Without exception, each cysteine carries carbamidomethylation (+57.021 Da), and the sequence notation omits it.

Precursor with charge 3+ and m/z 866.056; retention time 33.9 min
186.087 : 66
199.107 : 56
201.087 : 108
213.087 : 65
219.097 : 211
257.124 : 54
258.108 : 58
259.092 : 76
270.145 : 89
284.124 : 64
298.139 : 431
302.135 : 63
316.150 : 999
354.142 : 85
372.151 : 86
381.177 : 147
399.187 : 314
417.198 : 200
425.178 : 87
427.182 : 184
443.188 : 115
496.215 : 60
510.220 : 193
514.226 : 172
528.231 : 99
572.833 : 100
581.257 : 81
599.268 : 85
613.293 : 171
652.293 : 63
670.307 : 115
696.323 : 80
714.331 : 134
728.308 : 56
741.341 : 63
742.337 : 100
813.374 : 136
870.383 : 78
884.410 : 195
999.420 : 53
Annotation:
y_2 219.10
y_3 316.15
y_4 417.20
y_7 714.33
b_3 186.09
b_4 257.12
b_5 372.15
b_6 443.19
b_7 514.23
b_8 613.29
b_9 742.34
b_10 813.37
b_11 884.41
y_2-H2O 201.09
y_3-H2O 298.14
y_4-H2O 399.19
y_5-H2O 528.23
y_6-H2O 599.27
y_7-H2O 696.32
b_5-H2O 354.14
b_6-H2O 425.18
b_7-H2O 496.22
TP internal 199.11
AAD internal 258.11
EE internal 259.09
TPA internal 270.15
ETA-H2O internal 284.12
ETA internal 302.14
PAEE internal 427.18
Peptide call: GGAADAAVEAAPAEETAAAEEPAETPAE
Probability: 90%
Elemental formula: C107H166N28O47
Source protein: Large ribosomal subunit protein uL10 (rplJ, C7G6S3)
Organism: Roseburia intestinalis
Order not fixed by the main ion series: G1-A3, P12-E21, P22-E24, A27-E28

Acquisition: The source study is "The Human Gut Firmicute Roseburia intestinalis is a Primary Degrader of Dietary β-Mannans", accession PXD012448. The sample comes from Roseburia intestinalis L1-82. Recorded for this sample: strain: L1-82; genome: PRJNA30005; medium: YCFA with 0.5% acetylated galactoglucomannan; time: mid-exponential phase. Proteins were digested with trypsin. These are HCD spectra acquired on Q Exactive.